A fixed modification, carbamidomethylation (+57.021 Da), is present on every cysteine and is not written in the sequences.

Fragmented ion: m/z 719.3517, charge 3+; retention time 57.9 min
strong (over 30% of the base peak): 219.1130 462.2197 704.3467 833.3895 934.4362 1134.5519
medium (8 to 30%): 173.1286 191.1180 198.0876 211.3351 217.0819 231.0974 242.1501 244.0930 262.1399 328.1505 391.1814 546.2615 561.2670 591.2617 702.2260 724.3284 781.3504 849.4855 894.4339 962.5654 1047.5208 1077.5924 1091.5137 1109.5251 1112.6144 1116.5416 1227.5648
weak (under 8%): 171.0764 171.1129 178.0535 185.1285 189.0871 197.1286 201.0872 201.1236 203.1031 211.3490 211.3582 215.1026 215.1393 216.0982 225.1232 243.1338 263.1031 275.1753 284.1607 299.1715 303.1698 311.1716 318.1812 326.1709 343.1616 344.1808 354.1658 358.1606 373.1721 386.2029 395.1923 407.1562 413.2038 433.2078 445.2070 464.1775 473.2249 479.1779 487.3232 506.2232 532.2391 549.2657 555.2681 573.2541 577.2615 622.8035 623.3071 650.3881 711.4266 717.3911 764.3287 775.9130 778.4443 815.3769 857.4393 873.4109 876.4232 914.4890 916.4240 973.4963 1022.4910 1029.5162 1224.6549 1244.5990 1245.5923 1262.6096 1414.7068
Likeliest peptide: FAVDQYGLQSLTELEAEDK, 99%
Mods: none; Molecular formula: C95H146N22O35; Calculated mass: 2155.0321 Da; Precursor error: +0.5 ppm; Backbone bonds with an ion: 16 of 18; Protein's organism: Synechocystis sp.; Order not shown by the fragments: F1-A2, D18-K19
Peak annotations: 934.4362 y(8) | 219.1130 b(2) | 704.3467 y(6) | 1134.5519 y(10) | 462.2197 y(4) | 833.3895 y(7) | 191.1180 a(2) | 591.2617 y(5) | 262.1399 y(2) | 781.3504 b(7) | 1047.5208 y(9) | 391.1814 y(3) | 231.0974 int TE | 894.4339 b(8) | 244.0930 int DQ | 173.1286 int SL-CO | 724.3284 b(6) | 1091.5137 b(10)-H2O | 561.2670 b(5) | 242.1501 int LQ | 1116.5416 y(10)-H2O | 198.0876 int QS-H2O | 1109.5251 b(10) | 373.1721 y(3)-H2O | 1262.6096 y(11) | 1245.5923 y(11)-NH3 | 573.2541 y(5)-H2O | 243.1338 int EL | 433.2078 b(4) | 343.1616 int VDQ | 815.3769 y(7)-H2O | 318.1812 b(3) | 215.1393 int LT | 473.2249 int TELE | 344.1808 int LTE | 1022.4910 b(9) | 201.1236 int SL | 171.1129 int AV | 876.4232 b(8)-H2O | 203.1031 int TE-CO | 623.3071 y(11)-H2O++ 13C | 622.8035 y(11)-H2O++ | 197.1286 int LT-H2O | 216.0982 int QS | 326.1709 int LTE-H2O | 201.0872 int EA | 1029.5162 y(9)-H2O | 916.4240 y(8)-H2O | 764.3287 b(7)-NH3 | 407.1562 int DQY | 506.2232 int VDQY | 1244.5990 y(11)-H2O | 464.1775 int DQYG | 386.2029 int GLQS | 299.1715 int GLQ | 225.1232 int EL-H2O | 1414.7068 y(13)-H2O | 215.1026 int VD

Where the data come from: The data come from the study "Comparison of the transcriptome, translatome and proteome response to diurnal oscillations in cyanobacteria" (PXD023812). The sample is from Synechocystis sp. PCC 6803 substr. GT-I. Bead-beating lysis in 8 M urea/TEAB, DTT/CAA reduction-alkylation, Lys-C then trypsin digestion, C18 Sep-Pak cleanup; nanoLC on 50 cm C18 column, 90 min gradient, Q Exactive HF data-dependent Top 8 acquisition. Conditions of this sample: strain: PCC 6803 substrain GT-I; material: cells; medium: BG-11; setting: turbidostat photobioreactor, artificial day-night light regime, 7% CO2. The digesting enzyme was trypsin. The peptide ions were fragmented by HCD; the mass spectrometer was Q Exactive HF.